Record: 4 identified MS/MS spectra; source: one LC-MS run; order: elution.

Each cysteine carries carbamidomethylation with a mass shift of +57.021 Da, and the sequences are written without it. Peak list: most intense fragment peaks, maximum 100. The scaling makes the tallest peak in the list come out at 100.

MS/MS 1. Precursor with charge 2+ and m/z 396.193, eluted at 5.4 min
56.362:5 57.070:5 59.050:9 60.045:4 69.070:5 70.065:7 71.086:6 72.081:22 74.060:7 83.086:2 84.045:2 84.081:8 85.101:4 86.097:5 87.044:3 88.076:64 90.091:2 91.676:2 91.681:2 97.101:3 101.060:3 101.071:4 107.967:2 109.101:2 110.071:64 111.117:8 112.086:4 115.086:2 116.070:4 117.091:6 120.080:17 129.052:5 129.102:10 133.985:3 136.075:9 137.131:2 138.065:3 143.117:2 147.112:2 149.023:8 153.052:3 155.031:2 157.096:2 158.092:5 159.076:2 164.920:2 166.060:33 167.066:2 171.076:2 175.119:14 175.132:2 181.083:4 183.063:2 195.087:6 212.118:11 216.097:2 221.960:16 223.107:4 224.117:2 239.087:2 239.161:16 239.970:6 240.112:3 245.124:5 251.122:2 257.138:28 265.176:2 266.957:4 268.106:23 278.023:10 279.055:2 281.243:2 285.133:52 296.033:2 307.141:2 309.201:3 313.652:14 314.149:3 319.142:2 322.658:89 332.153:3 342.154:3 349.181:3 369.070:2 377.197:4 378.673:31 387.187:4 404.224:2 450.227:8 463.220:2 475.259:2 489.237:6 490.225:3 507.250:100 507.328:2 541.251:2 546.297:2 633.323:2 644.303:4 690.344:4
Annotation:
60.045 → imm(S)
74.060 → imm(T)
110.071 → imm(H)
112.086 → imm(R-17)
120.080 → imm(F)
158.092 → y_1-17
159.076 → internal-GT
175.119 → y_1
195.087 → internal-HG
245.124 → y_2-17
257.138 → a_2
285.133 → b_2
313.652 → y_6-18^2+
322.658 → y_6^2+
332.153 → y_3-17
342.154 → b_3
349.181 → y_3
387.187 → prec-18^2+
450.227 → y_4
489.237 → y_5-18
490.225 → y_5-17
507.250 → y_5
644.303 → y_6
Best match: FHGTSSR
Certainty: 0.98
Modified residues: none | Cleavages seen: 5 of 6 | Measured neutral mass: 790.371 Da

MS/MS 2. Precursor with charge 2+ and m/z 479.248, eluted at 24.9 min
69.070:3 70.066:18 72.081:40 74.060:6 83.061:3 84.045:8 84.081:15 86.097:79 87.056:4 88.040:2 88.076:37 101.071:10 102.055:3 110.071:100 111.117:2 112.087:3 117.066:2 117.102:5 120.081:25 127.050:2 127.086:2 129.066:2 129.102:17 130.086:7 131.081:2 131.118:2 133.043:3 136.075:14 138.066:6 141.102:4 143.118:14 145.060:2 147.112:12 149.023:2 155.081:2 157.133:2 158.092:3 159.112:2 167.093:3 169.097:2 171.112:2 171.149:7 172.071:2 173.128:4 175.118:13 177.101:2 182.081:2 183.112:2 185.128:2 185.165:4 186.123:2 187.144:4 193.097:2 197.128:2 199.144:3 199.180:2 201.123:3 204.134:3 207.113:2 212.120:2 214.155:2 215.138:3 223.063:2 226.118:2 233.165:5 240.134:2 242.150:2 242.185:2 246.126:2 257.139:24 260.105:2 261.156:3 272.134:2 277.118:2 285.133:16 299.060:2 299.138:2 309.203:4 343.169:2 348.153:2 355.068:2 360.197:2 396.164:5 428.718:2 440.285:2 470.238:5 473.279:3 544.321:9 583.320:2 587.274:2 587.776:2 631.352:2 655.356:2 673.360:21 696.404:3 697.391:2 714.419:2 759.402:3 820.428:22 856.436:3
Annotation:
84.045 → imm(E-18)
86.097 → imm(L/I)
87.056 → imm(N)
102.055 → imm(E)
110.071 → imm(H)
112.087 → imm(R-17)
120.081 → imm(F)
157.133 → internal-AL-28
158.092 → y_1-17
175.118 → y_1
185.128 → internal-AL
257.139 → a_2
272.134 → y_2-17
277.118 → internal-FE
285.133 → b_2
343.169 → y_3-17
348.153 → internal-FEA
360.197 → y_3
396.164 → b_3-18
470.238 → prec-18^2+
473.279 → y_4
544.321 → y_5
655.356 → y_6-18
673.360 → y_6
820.428 → y_7
Best match: HFEALANR
Certainty: 0.99
Modified residues: none | Cleavages seen: 6 of 7 | Measured neutral mass: 956.481 Da

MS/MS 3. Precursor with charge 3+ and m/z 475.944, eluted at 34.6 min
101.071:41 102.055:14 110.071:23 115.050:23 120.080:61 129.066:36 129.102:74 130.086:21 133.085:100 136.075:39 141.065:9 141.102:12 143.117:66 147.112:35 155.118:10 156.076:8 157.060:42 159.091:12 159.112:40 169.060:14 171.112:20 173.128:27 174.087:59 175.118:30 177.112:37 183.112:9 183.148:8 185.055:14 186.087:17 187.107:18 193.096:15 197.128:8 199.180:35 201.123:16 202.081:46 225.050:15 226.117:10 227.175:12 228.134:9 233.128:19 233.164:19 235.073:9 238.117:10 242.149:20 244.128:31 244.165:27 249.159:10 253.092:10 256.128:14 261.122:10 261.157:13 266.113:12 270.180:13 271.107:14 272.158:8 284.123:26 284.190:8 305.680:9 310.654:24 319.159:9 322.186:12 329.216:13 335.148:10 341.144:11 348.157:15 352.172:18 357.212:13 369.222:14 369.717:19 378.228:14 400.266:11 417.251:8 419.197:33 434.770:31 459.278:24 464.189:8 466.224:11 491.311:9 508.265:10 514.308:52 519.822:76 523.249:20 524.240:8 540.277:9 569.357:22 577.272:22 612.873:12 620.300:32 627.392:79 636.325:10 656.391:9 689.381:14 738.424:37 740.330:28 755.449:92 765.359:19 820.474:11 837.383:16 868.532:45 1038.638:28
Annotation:
101.071 → imm(Q)
129.102 → y_1-18
130.086 → y_1-17
147.112 → y_1
174.087 → a_2
185.055 → b_2-17
202.081 → b_2
226.117 → internal-SVG-18
244.128 → internal-SVG
244.165 → y_2
270.180 → internal-VGL
357.212 → internal-SVGL
369.717 → y_6-17^2+
378.228 → y_6^2+
400.266 → y_3
434.770 → y_7^2+
491.311 → y_8^2+
514.308 → y_4
519.822 → y_9^2+
540.277 → b_6-18
569.357 → y_10^2+
612.873 → y_11^2+
627.392 → y_5
656.391 → y_12^2+
738.424 → y_6-17
755.449 → y_6
868.532 → y_7
1038.638 → y_9
Best match: NSSVGLIQLNRPK
Certainty: 0.99
Modified residues: none | Cleavages seen: 12 of 12 | Measured neutral mass: 1424.810 Da

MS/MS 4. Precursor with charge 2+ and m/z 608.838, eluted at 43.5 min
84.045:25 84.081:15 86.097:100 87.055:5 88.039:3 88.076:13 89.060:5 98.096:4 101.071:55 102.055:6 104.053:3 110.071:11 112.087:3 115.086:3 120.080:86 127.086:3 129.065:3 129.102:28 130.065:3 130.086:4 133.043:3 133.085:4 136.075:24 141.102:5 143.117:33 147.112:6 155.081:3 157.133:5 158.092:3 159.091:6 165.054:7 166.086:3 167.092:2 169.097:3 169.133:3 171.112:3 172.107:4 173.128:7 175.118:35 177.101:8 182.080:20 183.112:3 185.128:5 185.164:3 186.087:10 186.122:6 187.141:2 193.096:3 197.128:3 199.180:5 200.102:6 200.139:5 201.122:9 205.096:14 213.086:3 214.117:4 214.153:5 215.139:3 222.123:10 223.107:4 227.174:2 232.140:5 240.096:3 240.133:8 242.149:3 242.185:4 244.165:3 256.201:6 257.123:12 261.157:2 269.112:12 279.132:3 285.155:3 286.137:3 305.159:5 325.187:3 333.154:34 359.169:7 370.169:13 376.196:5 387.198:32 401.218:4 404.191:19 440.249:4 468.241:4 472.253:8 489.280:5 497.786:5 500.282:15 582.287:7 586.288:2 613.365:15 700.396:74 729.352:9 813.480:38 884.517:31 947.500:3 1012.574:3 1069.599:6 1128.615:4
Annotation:
84.045 → imm(Q-17)
86.097 → imm(L/I)
88.039 → imm(D)
101.071 → imm(Q)
112.087 → imm(R-17)
120.080 → imm(F)
157.133 → internal-AI-28
158.092 → y_1-17
172.107 → internal-QA-28
173.128 → internal-IS-28
175.118 → y_1
177.101 → a_2
183.112 → internal-IS-18
185.128 → internal-AI
186.087 → internal-GQ
199.180 → internal-LL-28
200.102 → internal-QA
201.122 → internal-IS
205.096 → b_2
213.086 → internal-PD
227.174 → internal-LL
257.123 → internal-GQA
305.159 → a_3
333.154 → b_3
370.169 → y_3-17
376.196 → a_4
387.198 → y_3
404.191 → b_4
497.786 → y_9-18^2+
500.282 → y_4
613.365 → y_5
700.396 → y_6
813.480 → y_7
884.517 → y_8
1012.574 → y_9
1069.599 → y_10
Best match: FGQAISLLPDR
Certainty: 0.99
Modified residues: none | Cleavages seen: 9 of 10 | Measured neutral mass: 1215.661 Da

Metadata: Runs compare knockout and wild-type samples across two acquisition batches. The later batch pairs liver and lung samples from individual knockout and wild-type animals; the earlier batch splits samples into H and L groups. Conditions of this sample: genotype: wild type; material: liver. The digesting enzyme was trypsin. Fragmentation method: HCD.